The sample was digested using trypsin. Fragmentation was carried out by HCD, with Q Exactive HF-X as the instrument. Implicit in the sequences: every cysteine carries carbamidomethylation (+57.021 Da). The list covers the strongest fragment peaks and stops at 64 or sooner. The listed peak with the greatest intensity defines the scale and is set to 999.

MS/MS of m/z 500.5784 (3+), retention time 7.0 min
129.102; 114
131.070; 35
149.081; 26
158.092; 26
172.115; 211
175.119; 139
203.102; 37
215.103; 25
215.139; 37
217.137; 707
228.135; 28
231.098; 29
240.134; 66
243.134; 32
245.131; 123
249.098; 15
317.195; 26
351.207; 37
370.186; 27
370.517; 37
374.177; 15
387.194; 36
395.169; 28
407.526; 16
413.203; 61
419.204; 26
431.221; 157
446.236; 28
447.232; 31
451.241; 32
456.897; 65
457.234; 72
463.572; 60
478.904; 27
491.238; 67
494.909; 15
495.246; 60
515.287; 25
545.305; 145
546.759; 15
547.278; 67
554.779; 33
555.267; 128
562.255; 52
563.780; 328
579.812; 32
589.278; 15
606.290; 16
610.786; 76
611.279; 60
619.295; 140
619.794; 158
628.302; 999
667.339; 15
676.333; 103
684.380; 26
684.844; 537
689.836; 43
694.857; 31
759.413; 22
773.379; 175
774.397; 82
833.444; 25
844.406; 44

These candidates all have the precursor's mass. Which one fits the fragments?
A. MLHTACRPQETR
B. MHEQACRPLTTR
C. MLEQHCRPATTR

C, sequence MLEQHCRPATTR. Per candidate, the matched b and y ions number 4 for A, 3 for B and 10 for C.

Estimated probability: 0.99
Fragment ions:
158.092 → y1-17
175.119 → y1
203.102 → int TT
215.139 → int LE-28
217.137 → a2
243.134 → int LE
245.131 → b2
351.207 → y6^2+
374.177 → b3
395.169 → int EQH
419.204 → y10^3+
431.221 → y7^2+
456.897 → y11^3+
457.234 → y11^3+ M+1
491.238 → y8-17^2+
494.909 → precursor-17^3+
545.305 → y5
554.779 → y9-18^2+
555.267 → y9-17^2+
562.255 → b9^2+
563.780 → y9^2+
619.295 → y10-18^2+
619.794 → y10-17^2+
628.302 → y10^2+
676.333 → y11-17^2+
684.380 → y6-17
684.844 → y11^2+
844.406 → y7-17